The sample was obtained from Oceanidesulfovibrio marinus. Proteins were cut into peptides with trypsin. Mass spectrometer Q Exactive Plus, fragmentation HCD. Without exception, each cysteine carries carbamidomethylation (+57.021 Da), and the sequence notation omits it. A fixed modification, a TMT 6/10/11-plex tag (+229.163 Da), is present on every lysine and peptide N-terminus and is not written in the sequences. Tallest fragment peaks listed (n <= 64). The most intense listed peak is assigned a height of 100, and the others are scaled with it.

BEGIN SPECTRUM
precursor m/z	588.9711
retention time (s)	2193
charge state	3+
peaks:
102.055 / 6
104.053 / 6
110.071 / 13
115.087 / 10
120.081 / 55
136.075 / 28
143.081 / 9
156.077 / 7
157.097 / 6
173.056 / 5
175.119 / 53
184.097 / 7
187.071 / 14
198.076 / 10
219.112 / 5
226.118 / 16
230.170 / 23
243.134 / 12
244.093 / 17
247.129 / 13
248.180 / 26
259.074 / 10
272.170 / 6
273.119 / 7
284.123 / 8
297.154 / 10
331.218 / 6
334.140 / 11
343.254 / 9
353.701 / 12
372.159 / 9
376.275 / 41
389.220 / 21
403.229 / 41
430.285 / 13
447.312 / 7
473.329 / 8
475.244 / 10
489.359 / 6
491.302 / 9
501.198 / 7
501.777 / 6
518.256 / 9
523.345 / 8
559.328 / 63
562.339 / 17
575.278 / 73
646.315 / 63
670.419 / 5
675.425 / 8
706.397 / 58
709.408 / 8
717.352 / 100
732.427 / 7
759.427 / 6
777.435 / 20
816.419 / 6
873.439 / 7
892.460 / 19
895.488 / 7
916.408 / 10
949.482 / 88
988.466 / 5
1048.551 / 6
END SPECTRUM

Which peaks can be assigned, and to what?
ion	m/z
y7	717.352
b7	949.482
y5	575.278
b3	559.328
y6	646.315
b4	706.397
Imm-F	120.081
y1	175.119
y3	403.229
intact tag	230.170
b5	777.435
b6	892.460
internal-ADG	244.093
internal-AD	187.071
b2	430.285
internal-FAD	334.140
internal-AA-CO	115.087
internal-AA	143.081
y4	518.256
y9	873.439
y2-NH3	273.119
b1	331.218
y8	816.419
b8	1048.551
internal-GV	157.097
b5-H2O	759.427
Imm-E	102.055
internal-FA	219.112
internal-DG	173.056
y10	988.466

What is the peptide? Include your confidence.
{"TVEFADGVAAGDLDR": "99%"}

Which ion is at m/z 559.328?
The ion at m/z 559.328 is b3, corresponding to the first 3 residues (TVE), charge 1+.

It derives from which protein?
HAMP domain-containing protein (E8L03_02695, A0ABX6NCJ1), residues 368 to 382.

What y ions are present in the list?
y1, y3, y4, y5, y6, y7, y8, y9 and y10.